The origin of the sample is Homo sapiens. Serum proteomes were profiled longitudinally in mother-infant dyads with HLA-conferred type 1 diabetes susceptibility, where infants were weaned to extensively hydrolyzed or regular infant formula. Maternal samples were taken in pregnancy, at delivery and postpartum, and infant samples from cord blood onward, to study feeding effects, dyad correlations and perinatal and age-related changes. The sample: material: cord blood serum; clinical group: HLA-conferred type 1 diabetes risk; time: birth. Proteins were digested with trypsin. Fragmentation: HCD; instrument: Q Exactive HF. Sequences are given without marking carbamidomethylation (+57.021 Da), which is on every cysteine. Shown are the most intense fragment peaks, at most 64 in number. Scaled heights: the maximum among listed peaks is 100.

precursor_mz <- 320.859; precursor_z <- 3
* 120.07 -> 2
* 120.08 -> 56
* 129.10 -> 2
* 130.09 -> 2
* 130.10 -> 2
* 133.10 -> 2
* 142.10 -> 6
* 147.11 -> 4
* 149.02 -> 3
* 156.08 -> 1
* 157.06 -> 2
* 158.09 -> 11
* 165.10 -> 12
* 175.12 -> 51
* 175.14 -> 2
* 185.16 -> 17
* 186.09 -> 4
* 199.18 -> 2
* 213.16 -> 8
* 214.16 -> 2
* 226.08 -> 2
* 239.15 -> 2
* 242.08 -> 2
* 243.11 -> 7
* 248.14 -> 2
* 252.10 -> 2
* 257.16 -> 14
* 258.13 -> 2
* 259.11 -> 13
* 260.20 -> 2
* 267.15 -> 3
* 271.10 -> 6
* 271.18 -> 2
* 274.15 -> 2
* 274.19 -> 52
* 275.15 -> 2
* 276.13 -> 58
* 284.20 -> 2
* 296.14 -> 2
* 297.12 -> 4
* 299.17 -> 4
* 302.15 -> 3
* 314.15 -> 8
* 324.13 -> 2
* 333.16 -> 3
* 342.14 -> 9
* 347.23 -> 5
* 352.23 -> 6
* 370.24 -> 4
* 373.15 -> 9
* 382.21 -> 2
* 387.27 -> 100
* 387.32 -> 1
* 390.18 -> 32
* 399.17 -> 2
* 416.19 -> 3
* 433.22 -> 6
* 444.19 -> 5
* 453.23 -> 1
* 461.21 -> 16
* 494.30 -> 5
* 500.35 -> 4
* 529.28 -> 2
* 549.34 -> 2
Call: FQNALLVR
Conf.: 50%
Other candidates: FQNALIVR - 50%
The sequence fits with Ile and with Leu.
Precursor neutral mass: 959.555 Da
Identified fragments (first sequence):
175.12,y(1)
274.19,y(2)
387.27,y(3)
500.35,y(4)
276.13,b(2)
390.18,b(3)
461.21,b(4)
158.09,y(1)-NH3
257.16,y(2)-NH3
370.24,y(3)-NH3
258.13,b(2)-H2O
259.11,b(2)-NH3
373.15,b(3)-NH3
444.19,b(4)-NH3
248.14,a(2)
433.22,a(4)
185.16,internal LV-CO
186.09,internal NA
213.16,internal LV
243.11,internal QN
299.17,internal NAL
314.15,internal QNA
120.08,Imm-F